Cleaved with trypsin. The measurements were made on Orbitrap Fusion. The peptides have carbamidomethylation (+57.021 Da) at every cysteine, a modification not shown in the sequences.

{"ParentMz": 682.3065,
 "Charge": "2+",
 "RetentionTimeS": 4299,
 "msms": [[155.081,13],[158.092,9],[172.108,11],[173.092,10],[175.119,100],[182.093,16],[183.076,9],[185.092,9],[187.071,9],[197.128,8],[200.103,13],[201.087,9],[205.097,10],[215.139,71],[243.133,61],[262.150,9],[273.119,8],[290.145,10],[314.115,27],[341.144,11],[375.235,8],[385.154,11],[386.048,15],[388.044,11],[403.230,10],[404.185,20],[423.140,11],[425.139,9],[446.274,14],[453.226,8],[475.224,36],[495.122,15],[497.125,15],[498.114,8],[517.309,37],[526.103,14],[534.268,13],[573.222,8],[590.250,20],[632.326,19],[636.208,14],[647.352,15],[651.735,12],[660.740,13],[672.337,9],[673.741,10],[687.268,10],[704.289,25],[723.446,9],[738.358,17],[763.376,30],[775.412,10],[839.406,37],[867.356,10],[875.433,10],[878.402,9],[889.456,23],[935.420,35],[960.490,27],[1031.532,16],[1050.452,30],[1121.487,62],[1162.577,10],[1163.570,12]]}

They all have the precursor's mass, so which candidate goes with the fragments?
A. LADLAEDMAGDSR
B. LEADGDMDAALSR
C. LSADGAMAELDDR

It is B, LEADGDMDAALSR.

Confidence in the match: high
Peak annotations: 158.092 is y1-NH3; 173.092 is EA-CO internal; 175.119 is y1; 183.076 is EA-H2O internal; 187.071 is AD internal; 201.087 is EA internal; 215.139 is a2; 243.133 is b2; 262.150 is y2; 375.235 is y3; 446.274 is y4; 517.309 is y5; 763.376 is y7; 878.402 is y8; 935.420 is y9; 1050.452 is y10; 1121.487 is y11
Probable co-eluting peptide: QAMAANQLMVER (2+, m/z 681.33): 200.103 is b2; 403.230 is y3; 534.268 is y4; 647.352 is y5; 775.412 is y6; 889.456 is y7; 960.490 is y8; 1031.532 is y9; 1162.577 is y10